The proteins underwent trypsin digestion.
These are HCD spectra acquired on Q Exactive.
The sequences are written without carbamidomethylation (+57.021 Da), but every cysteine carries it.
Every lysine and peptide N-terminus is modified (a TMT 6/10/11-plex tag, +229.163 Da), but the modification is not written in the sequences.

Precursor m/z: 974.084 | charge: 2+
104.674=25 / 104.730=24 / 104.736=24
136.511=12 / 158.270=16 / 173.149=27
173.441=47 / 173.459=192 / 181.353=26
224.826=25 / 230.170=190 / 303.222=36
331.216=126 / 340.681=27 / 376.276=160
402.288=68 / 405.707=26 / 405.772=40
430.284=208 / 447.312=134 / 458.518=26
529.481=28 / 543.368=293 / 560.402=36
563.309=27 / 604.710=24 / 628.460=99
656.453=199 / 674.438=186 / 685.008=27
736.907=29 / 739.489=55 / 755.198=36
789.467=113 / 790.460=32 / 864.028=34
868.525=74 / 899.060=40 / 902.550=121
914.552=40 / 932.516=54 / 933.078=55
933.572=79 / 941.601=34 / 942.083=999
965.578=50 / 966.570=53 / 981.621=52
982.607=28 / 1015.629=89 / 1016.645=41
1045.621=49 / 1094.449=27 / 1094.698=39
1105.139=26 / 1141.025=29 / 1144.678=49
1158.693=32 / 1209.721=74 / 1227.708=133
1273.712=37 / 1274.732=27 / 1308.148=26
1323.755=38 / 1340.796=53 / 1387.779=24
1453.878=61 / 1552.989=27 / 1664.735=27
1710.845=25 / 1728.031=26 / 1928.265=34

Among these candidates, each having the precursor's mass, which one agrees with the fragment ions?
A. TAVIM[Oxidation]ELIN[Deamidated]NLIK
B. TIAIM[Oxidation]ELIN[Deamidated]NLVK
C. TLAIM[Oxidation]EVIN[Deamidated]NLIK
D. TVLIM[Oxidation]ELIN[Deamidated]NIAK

Choose D, TVLIM[Oxidation]ELIN[Deamidated]NIAK.

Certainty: 0.99
Peak annotations: 230.170: cleaved tag; 303.222: a1; 331.216: b1; 376.276: y1; 402.288: a2; 430.284: b2; 447.312: y2; 543.368: b3; 560.402: y3; 628.460: a4; 656.453: b4; 674.438: y4; 739.489: b5-CH4SO; 789.467: y5; 902.550: y6; 932.516: b6; 942.083: precursor-CH4SO^2; 965.578: precursor-NH3^2; 981.621: b7-CH4SO; 1015.629: y7; 1045.621: b7; 1094.698: b8-CH4SO; 1144.678: y8; 1158.693: b8; 1209.721: b9-CH4SO; 1227.708: y9-CH4SO; 1273.712: b9; 1340.796: y10-CH4SO; 1387.779: b10; 1453.878: y11-CH4SO